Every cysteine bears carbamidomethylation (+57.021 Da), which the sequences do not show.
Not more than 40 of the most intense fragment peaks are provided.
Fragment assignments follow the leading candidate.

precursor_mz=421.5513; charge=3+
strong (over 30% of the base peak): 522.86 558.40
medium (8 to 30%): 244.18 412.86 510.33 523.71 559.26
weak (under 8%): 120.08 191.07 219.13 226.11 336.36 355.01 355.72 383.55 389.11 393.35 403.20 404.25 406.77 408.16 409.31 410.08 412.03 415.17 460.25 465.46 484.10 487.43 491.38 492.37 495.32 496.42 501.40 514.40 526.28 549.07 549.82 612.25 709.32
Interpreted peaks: 244.18 (y2+ +PK), 460.25 (y4+ +SE), 465.46 (y8++), 522.86 (y9++ +D), 558.40 (y10++ +A), 219.13 (b2+ +FA), 510.33 (b9++)
Matches:
1. FADNINKSEPK | 0.99
Modifications: none; Theoretical neutral mass: 1261.6303 Da; Stretches of unproven order: N4-K7, S8-E9, P10-K11

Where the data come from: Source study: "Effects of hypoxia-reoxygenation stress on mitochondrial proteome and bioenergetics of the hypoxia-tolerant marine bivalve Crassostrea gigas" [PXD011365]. The sample was obtained from Magallana gigas. Conditions of this sample: material: gill mitochondria; extract: phosphoprotein-enriched mitochondrial proteins. Peptides were produced with trypsin as the protease. Fragment masses are of low resolution, good to about 0.5 m/z.